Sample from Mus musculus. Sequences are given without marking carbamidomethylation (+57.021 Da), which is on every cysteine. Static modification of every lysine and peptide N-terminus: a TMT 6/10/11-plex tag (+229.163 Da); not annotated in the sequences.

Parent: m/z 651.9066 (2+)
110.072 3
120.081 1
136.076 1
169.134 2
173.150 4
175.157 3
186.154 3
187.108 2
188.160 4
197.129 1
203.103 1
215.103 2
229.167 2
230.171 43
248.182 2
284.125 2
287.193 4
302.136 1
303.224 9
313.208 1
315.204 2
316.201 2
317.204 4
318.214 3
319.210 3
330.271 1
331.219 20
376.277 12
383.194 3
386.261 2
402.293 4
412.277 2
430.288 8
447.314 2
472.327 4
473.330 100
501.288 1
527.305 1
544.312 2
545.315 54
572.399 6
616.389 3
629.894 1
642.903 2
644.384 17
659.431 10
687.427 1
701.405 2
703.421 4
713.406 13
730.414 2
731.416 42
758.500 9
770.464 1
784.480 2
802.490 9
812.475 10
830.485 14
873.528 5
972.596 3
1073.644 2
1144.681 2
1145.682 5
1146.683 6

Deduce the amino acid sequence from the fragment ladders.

Neutral mass 1301.799 Da (precursor m/z 651.9066, 2+).

The y-ion series, read from the C-terminus, with a start of 19.018 (water plus a proton):
y1 376.277: +357.259 = K(+229.16)
y2 473.330: +97.053 = P
y3 572.399: +99.069 = V
y4 659.431: +87.032 = S
y5 758.500: +99.069 = V
y6 873.528: +115.028 = tentatively D
y7 972.596: +99.068 = V
Going from the last y ion to the whole peptide (MH+): 330.21 = T with the terminal +229.16

b ions: N-terminus first, starting mass one proton (1.007):
b1 331.219: +330.212 = T with the terminal +229.16
b2 430.288: +99.069 = V
b3 545.315: +115.027 = tentatively D
b4 644.384: +99.069 = V
b5 731.416: +87.032 = S
b6 830.485: +99.069 = V
The gap from the last b ion to the whole peptide (MH+, less water) is 454.31, which corresponds to a gap that may be K(+229.16) + P (this step gives no order)

From these steps alone: TV[gap 115.027]VSVPK.

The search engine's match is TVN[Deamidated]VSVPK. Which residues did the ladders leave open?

Gap 115.027 -> N[Deamidated] (115.027)
Total: 1301.796 Da calculated, 1301.799 Da from the precursor.

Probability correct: 99%
Labelled peaks: 376.277 -> y1, 473.330 -> y2, 572.399 -> y3, 659.431 -> y4, 758.500 -> y5, 873.528 -> y6, 972.596 -> y7, 331.219 -> b1, 430.288 -> b2, 545.315 -> b3, 644.384 -> b4, 731.416 -> b5, 830.485 -> b6, 412.277 -> b2-H2O, 527.305 -> b3-H2O, 713.406 -> b5-H2O, 812.475 -> b6-H2O, 303.224 -> a1, 402.293 -> a2, 616.389 -> a4, 703.421 -> a5, 802.490 -> a6, 642.903 -> precursor-H2O++, 169.134 -> internal-VP-CO, 187.108 -> internal-VS, 197.129 -> internal-VP, 215.103 -> internal-VN[Deamidated], 284.125 -> internal-N[Deamidated]VS-H2O, 302.136 -> internal-N[Deamidated]VS, 230.171 -> whole tag